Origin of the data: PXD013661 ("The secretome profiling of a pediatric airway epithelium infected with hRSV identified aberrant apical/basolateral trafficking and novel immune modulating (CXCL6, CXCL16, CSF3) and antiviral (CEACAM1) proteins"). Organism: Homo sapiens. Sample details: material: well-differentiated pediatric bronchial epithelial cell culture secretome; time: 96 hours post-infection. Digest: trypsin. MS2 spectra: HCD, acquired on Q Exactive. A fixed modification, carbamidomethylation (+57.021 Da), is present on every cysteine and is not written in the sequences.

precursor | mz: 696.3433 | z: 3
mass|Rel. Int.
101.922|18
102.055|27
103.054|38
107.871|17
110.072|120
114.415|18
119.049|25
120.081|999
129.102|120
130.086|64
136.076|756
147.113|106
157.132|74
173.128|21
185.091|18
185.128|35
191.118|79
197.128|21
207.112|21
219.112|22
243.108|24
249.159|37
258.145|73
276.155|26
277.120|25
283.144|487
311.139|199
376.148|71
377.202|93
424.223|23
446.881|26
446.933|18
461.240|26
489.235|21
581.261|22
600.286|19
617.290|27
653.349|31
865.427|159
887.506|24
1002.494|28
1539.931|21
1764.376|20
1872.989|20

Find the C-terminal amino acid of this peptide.
K (lysine).

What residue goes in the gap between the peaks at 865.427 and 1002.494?
A gap of 137.067 fits histidine (H), residue mass 137.059.

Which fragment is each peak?
E immonium (102.055), H immonium (110.072), F immonium (120.081), y1-H2O (129.102), y1-NH3 (130.086), Y immonium (136.076), y1 (147.113), internal LA-CO (157.132), internal LA (185.128), internal AF-CO (191.118), internal AF (219.112), y2-H2O (258.145), y2 (276.155), internal FE (277.120), a2 (283.144), b2 (311.139), internal PDY (376.148), y3 (377.202), b3 (424.223), internal LAFE (461.240), internal PDYI (489.235), y5 (653.349), y7 (865.427), y8 (1002.494)

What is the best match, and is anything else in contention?
FYLAFENSLHPDYITEK
Match probability: 0.99

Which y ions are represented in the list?
y1, y2, y3, y5, y7 and y8.